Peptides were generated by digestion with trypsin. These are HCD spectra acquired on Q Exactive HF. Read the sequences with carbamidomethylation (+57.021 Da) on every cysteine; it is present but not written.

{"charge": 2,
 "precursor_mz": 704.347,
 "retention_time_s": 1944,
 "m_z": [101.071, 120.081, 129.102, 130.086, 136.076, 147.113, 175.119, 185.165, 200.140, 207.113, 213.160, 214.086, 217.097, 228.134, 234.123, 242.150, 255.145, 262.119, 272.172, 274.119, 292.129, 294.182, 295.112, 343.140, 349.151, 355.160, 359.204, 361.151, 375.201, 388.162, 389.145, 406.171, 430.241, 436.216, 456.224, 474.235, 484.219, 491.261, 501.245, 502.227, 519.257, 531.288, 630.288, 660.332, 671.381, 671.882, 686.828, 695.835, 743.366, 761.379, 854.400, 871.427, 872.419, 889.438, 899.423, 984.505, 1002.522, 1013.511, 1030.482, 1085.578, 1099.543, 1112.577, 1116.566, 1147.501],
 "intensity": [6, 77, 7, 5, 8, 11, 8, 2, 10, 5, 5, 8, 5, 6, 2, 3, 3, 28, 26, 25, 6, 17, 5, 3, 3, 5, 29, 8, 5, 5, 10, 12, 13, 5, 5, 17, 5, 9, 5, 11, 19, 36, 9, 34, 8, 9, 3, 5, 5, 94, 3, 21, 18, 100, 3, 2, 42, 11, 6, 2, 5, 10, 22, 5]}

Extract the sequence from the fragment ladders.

Precursor m/z 704.347, charge 2+, neutral mass 1406.679 Da.

y ladder as read from the C-terminus, with water plus a proton (19.018) as the base:
y1 175.119: +156.101 = R
y2 272.172: +97.053 = P
y3 359.204: +87.032 = S
y4 430.241: +71.037 = A
y5 531.288: +101.047 = T
y6 660.332: +129.044 = E
y7 761.379: +101.047 = T
y8 889.438: +128.059 = Q
y9 1002.522: +113.084 = L/I
y10 1116.566: +114.044 = N
Gap from the last y ion to MH+: 291.12 = perhaps Q + Y (order unknown)

The b-ion series, read from the N-terminus, with a start of 1.007 (one proton):
b? 292.129: +291.122 = perhaps Q + Y (order unknown)
b? 406.171: +114.042 = N
b? 519.257: +113.086 = L/I

Combined: <gap 291.122>NLQTETASPR. These steps give only the mass of each gap. Read L as L or I.

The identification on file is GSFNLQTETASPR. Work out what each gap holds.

Gap 291.122 -> GSF (291.122)
Calculated mass 1406.679 Da; observed 1406.679 Da.

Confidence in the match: 99%
Ion assignments: 175.12 y1, 272.17 y2, 359.20 y3, 430.24 y4, 531.29 y5, 660.33 y6, 761.38 y7, 889.44 y8, 1002.52 y9, 1116.57 y10, 292.13 b3, 406.17 b4, 519.26 b5, 255.15 y2-NH3, 743.37 y7-H2O, 871.43 y8-H2O, 872.42 y8-NH3, 436.22 y8-H2O(2+), 984.51 y9-H2O, 1099.54 y10-NH3, 274.12 b3-H2O, 388.16 b4-H2O, 389.15 b4-NH3, 501.25 b5-H2O, 502.23 b5-NH3, 630.29 b6-NH3, 491.26 a5, 695.84 precursor-NH3(2+), 200.14 NL-CO internal, 228.13 NL internal, 234.12 FN-CO internal, 242.15 LQ internal, 262.12 FN internal, 349.15 SFN internal, 375.20 FNL internal, 101.07 imm. Q, 120.08 imm. F